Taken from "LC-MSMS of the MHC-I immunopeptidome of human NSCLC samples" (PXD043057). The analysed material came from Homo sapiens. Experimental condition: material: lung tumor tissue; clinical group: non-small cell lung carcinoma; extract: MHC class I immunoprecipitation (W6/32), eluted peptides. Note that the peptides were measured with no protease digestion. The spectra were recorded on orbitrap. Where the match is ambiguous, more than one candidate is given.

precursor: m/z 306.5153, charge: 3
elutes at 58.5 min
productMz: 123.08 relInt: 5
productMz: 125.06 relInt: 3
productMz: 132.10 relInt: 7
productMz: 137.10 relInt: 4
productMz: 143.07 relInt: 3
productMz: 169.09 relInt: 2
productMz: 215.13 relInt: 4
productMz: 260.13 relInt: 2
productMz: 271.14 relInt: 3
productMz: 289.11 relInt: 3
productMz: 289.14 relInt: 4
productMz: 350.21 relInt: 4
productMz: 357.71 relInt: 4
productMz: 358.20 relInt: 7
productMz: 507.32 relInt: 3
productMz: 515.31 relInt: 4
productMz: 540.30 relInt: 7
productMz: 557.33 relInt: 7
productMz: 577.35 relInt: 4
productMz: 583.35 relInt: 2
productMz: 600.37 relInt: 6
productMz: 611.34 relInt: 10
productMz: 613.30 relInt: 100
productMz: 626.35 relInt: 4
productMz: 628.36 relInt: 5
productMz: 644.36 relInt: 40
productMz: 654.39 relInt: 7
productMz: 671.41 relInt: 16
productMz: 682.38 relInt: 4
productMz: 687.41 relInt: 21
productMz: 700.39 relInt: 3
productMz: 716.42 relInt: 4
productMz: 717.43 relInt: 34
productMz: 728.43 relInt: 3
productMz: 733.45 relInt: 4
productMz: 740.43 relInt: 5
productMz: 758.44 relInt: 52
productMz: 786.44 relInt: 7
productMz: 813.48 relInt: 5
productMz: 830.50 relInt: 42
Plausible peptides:
  SPRFRAAL - 99%
Precursor mass error: -0.2 ppm; Matched intensity: 40%; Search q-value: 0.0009; Protein: Arf-GAP with coiled-coil, ANK repeat and PH domain-containing protein 2 (ACAP2, Q15057); Species: Homo sapiens; Observed mass: 916.524 Da
Matched peaks: y(1) at 132.10, y(5) at 577.35, y(6) at 733.45, y(7) at 830.50, b(5) at 644.36, b(6) 2+ at 358.20, b(7) at 786.44, y(6)-NH3 at 716.42, y(7)-NH3 at 813.48, b(5)-H2O at 626.35, a(7) at 758.44, internal PRFR at 557.33